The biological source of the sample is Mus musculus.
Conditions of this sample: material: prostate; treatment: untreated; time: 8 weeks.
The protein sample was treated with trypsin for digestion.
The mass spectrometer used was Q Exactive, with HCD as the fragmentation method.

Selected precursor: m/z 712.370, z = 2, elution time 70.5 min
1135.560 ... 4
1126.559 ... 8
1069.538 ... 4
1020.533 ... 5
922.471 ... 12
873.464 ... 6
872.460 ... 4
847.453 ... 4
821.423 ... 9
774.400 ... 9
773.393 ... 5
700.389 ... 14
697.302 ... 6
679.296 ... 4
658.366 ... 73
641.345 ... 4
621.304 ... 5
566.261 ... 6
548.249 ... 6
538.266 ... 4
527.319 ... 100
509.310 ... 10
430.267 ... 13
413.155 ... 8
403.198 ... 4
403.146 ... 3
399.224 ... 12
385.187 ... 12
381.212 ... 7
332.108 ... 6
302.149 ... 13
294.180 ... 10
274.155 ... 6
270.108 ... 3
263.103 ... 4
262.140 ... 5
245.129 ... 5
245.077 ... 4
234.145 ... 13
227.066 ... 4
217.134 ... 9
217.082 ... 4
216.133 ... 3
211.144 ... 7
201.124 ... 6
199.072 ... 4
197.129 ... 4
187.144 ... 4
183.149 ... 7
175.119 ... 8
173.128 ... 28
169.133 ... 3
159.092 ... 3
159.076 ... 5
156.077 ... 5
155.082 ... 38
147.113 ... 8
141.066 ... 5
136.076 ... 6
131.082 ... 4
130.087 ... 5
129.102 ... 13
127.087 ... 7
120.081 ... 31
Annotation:
- y1+, 147.113
- y2+, 234.145
- y4+, 430.267
- y5+, 527.319
- y6+, 658.366
- y7+, 821.423
- y8+, 922.471
- y9+, 1069.538
- y10+, 1126.559
- b2+, 201.124
- y1-H2O+, 129.102
- y1-NH3+, 130.087
- y2-H2O+, 216.133
- y5-H2O+, 509.310
- a2+, 173.128
- internal-PG-CO, 127.087
- internal-PG, 155.082
- internal-PV-CO, 169.133
- internal-LP-CO, 183.149
- internal-PV, 197.129
- internal-LP, 211.144
- internal-PPV, 294.180
- internal-PGF, 302.149
- internal-PPVS, 381.212
- internal-PGFT, 403.198
- internal-PGFTY, 566.261
- internal-PGFTYM, 697.302
- Imm-F, 120.081
- Imm-Y, 136.076
Top candidate: SLPGFTYMPPVSK
ID confidence: 99%
Mods: none | Elemental formula: C67H102N14O18S | Monoisotopic mass: 1422.7217 Da | Explained intensity: 70% | Species: Mus musculus | Observed mass: 1422.725 Da | Residues whose order the peaks leave open: S1-L2, P10-V11